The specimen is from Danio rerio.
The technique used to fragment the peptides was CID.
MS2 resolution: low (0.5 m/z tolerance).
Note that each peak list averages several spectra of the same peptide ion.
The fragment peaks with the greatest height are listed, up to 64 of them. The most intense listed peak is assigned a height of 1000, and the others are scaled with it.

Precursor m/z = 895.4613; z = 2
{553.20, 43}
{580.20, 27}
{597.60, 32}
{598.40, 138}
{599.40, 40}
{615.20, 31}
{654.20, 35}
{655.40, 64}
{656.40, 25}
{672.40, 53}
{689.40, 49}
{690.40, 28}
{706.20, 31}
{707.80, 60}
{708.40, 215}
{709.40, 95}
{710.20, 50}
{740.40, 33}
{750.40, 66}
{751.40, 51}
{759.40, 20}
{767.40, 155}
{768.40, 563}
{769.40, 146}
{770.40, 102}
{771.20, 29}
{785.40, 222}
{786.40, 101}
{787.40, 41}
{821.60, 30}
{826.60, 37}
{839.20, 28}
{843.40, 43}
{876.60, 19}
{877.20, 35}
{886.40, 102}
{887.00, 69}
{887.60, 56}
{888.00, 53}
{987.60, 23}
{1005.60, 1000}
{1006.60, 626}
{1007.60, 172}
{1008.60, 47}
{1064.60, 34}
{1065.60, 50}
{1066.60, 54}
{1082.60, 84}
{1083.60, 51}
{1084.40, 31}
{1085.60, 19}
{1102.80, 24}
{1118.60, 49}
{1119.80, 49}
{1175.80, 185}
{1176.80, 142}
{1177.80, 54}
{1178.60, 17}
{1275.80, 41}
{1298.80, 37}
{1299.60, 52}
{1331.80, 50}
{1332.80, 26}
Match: AANMAGVGIPSLPSETFK (0.90)
Modifications: none
Elemental formula: C79H128N20O25S
Monoisotopic mass: 1788.9080 Da
Fragment matches: b7-NH3 at 598.40; b7-NH3 M+1 at 599.40; b8-NH3 at 655.40; b8-NH3 M+1 at 656.40; b8 at 672.40; y6 at 708.40; y6 M+1 at 709.40; b9-H2O at 767.40; b9-NH3 at 768.40; b9-NH3 M+1 at 769.40; b9 at 785.40; b9 M+1 at 786.40; y7 at 821.60; precursor-H2O 2+ at 886.40; y9-H2O at 987.60; y9 at 1005.60; y9 M+1 at 1006.60; b12-H2O at 1064.60; b12-NH3 at 1065.60; b12 at 1082.60; b12 M+1 at 1083.60; y10 at 1118.60; y11 at 1175.80; y11 M+1 at 1176.80; y13 at 1331.80; y13 M+1 at 1332.80